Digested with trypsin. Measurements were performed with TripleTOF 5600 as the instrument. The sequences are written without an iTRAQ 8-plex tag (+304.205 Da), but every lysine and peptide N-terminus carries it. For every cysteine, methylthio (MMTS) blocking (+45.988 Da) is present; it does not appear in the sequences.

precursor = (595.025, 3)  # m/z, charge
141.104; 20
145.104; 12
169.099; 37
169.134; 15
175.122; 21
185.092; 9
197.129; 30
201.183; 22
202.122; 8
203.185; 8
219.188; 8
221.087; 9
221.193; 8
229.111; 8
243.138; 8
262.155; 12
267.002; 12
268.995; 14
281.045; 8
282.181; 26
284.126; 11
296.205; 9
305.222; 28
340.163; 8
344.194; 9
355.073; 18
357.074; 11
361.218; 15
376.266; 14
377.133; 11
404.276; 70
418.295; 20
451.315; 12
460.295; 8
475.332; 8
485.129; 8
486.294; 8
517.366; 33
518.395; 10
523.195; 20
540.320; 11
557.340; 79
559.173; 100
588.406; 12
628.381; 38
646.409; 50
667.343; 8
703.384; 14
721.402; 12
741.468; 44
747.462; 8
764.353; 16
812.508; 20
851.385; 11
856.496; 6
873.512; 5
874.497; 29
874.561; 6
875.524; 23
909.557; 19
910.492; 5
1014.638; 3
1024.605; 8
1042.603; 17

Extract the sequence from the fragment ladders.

The 3+ precursor ion, m/z 595.025, has neutral mass 1782.053 Da.

y-ion ladder, read starting at the C-terminus, from H2O plus a proton (19.018):
y2 262.155: +243.137 = a gap consistent with R + S
y3 361.218: +99.063 = V
y4 460.295: +99.077 = V
y5 557.340: +97.045 = P
y6 628.381: +71.041 = A
y7 741.468: +113.087 = L/I
y8 812.508: +71.040 = A
y9 909.557: +97.049 = P
End of the y ladder to MH+: 873.50 = a gap that this step does not resolve

b ladder from the N-terminus, baseline proton = 1.007:
b1 404.276: +403.269 = V with the terminal +304.21
b2 517.366: +113.090 = L/I
b3 646.409: +129.043 = E
b 1042.603: +396.194 = a gap that this step does not resolve

The complement of y 909.557 lies 228.10 from b 646.409: a gap consistent with D + L/I, or E + V, or M + P, or N + N

Reading, N- to C-terminus: VLE(228.10 Da)PALAPVV(243.137 Da) (unresolved stretches are given as masses). Mass does not tell L from I, so L stands for either.

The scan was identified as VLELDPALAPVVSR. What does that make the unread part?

Gap 228.10 -> LD (228.111)
Gap 243.137 -> SR (243.133)
Total: 1782.056 Da calculated, 1782.053 Da from the precursor.

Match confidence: very high
Fragment assignments: 262.155: y2 | 361.218: y3 | 460.295: y4 | 557.340: y5 | 628.381: y6 | 741.468: y7 | 812.508: y8 | 909.557: y9 | 404.276: b1 | 517.366: b2 | 646.409: b3 | 1042.603: b7 | 344.194: y3-NH3 | 540.320: y5-NH3 | 856.496: b5-H2O | 1024.605: b7-H2O | 282.181: int. PAL | 284.126: int. DPA